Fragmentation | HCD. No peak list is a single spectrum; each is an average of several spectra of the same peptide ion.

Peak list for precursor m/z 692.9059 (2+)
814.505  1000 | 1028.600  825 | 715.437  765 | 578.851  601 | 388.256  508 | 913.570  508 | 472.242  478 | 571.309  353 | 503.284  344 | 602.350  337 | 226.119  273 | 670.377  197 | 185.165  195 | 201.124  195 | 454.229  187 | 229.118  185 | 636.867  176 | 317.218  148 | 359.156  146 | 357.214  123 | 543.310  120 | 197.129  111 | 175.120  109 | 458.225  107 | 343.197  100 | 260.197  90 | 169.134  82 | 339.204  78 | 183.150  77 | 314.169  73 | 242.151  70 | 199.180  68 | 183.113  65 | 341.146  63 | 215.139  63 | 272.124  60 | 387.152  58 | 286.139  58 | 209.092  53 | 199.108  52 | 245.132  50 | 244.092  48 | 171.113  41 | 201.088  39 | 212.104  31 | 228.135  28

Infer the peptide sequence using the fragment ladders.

Converting the precursor at m/z 692.9059 (2+) to neutral mass gives 1383.797 Da.

Start at 19.018 (water plus a proton) and follow the y series from the C-terminus:
y2 260.197: +241.179 = a gap that fits K + L/I (order open)
y3 317.218: +57.021 = G
y4 388.256: +71.038 = A
y5 503.284: +115.028 = D
y6 602.350: +99.066 = V
y7 715.437: +113.087 = L/I
y8 814.505: +99.068 = V
y9 913.570: +99.065 = V
y10 1028.600: +115.030 = D
Remaining mass between the last y ion and MH+: 356.20 = a gap (residues unknown)

b ions read from the N-terminal end; the starting point is a proton (1.007):
b2 229.118: +228.111 = a gap that fits D + L/I, or E + V, or M + P (order open)
b3 357.214: +128.096 = K
b4 472.242: +115.028 = D
b5 571.309: +99.067 = V
b6 670.377: +99.068 = V

That gives <gap 228.111>KDVVLVDAG<gap 241.179>; these steps do not settle the rest. Leu and Ile weigh the same, so both are written L.

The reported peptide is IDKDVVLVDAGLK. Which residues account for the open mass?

The gap of 228.111 is ID, calculated 228.111.
The gap of 241.179 is LK, calculated 241.179.
Its calculated mass is 1383.797 Da, and the precursor gives 1383.797.

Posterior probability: 99%
Fragment matches: 171.113 -> int GL, 201.124 -> a2, 229.118 -> b2, 242.151 -> int AGL, 244.092 -> int DAG, 260.197 -> y2, 286.139 -> int VDA, 314.169 -> int DVV, 317.218 -> y3, 339.204 -> b3-H2O, 343.197 -> int KDV, 357.214 -> b3, 359.156 -> int DKD, 388.256 -> y4, 454.229 -> b4-H2O, 458.225 -> int DKDV, 472.242 -> b4, 503.284 -> y5, 543.310 -> a5, 571.309 -> b5, 578.851 -> y11++, 602.350 -> y6, 670.377 -> b6, 715.437 -> y7, 814.505 -> y8, 913.570 -> y9, 1028.600 -> y10